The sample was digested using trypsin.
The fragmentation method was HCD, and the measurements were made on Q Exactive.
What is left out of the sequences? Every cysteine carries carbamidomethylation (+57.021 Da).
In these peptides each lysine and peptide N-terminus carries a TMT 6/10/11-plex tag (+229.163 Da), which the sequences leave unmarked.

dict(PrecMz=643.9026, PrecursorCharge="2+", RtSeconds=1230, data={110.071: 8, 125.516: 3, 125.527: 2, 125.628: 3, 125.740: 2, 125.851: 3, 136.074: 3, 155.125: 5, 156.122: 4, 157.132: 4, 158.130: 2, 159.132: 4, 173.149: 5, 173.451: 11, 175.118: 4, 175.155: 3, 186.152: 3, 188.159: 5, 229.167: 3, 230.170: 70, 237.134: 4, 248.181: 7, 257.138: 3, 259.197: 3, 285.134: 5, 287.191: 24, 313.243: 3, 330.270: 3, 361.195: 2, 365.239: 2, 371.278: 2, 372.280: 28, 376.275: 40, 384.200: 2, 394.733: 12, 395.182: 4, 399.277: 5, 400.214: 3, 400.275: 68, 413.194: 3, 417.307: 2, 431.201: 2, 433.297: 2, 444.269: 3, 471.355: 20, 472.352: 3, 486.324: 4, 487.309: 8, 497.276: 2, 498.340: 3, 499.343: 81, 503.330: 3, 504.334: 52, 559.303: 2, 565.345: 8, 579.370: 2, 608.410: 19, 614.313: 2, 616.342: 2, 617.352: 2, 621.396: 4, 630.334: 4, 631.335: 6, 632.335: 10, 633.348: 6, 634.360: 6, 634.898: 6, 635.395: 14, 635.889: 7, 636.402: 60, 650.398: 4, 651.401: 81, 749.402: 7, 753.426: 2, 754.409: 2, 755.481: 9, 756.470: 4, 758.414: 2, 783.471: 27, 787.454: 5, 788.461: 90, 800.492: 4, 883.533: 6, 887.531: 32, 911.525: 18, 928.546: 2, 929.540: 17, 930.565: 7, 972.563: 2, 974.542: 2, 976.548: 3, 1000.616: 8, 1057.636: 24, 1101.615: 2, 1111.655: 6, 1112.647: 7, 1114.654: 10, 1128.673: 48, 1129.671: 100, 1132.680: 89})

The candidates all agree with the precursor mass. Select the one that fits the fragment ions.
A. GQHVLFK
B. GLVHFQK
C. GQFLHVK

Candidate B: GLVHFQK. Per candidate, the matched b and y ions number 4 for A, 14 for B and 4 for C.

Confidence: 0.99
Interpreted peaks: y4 (788.461); b3 (499.343); y3 (651.401); cleaved tag (230.170); b2 (400.275); b4 (636.402); y2 (504.334); y1 (376.275); y5 (887.531); a2 (372.280); b5 (783.471); b1 (287.191); a4 (608.410); b6 (911.525); parent-NH3^2 (635.395); y4^2 (394.733); a5 (755.481); Imm-H (110.071); y6 (1000.616); y2-NH3 (487.309); parent-H2O^2 (634.898); a6 (883.533); HF internal (285.134); y2-H2O (486.324); VH internal (237.134); a1 (259.197); y5^2 (444.269); HFQ internal (413.194); HF-CO internal (257.138); VHF internal (384.200)